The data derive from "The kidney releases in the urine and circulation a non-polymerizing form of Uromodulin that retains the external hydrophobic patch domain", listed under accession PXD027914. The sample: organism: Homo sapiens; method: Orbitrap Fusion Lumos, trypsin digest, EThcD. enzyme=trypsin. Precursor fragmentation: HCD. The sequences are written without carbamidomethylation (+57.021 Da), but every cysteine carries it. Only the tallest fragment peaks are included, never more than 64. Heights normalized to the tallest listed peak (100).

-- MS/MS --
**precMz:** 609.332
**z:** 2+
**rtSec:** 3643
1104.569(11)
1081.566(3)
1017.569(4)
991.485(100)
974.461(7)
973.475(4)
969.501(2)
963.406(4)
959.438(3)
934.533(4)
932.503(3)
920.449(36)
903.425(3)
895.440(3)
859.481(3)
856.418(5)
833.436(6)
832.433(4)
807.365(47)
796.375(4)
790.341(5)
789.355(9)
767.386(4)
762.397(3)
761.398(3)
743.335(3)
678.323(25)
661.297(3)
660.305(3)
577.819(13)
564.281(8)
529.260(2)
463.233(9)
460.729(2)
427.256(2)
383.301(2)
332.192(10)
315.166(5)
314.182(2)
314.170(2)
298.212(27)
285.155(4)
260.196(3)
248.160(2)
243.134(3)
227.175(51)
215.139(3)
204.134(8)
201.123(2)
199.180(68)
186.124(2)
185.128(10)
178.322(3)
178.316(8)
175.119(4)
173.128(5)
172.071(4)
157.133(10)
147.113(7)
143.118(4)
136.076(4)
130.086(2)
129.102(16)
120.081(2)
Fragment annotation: 147.11 = y1 +K; 204.13 = y2 +G; 332.19 = y3 +Q; 463.23 = y4 +M; 564.28 = y5 +T; 678.32 = y6 +N; 807.37 = y7 +E; 920.45 = y8 +L; 460.73 = y8^2; 991.49 = y9 +A; 1104.57 = y10 +L; 227.18 = b2 +LL; 298.21 = b3 +A; 129.10 = y1-H2O; 130.09 = y1-NH3; 186.12 = y2-H2O; 314.18 = y3-H2O; 315.17 = y3-NH3; 661.30 = y6-NH3; 789.36 = y7-H2O; 790.34 = y7-NH3; 903.43 = y8-NH3; 973.48 = y9-H2O; 974.46 = y9-NH3; 199.18 = a2; 157.13 = internal-LA-CO; 185.13 = internal-LA; 215.14 = internal-LE-CO; 243.13 = internal-LE; 314.17 = internal-ALE; 427.26 = internal-LALE
Likeliest peptide: LLALENTMQGK
Confidence: 0.99
Mods: none | Formula: C52H92N14O17S | Share of listed intensity explained: 80% | Cleavages seen: 10 of 10 | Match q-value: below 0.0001 | Residues whose order the peaks leave open: none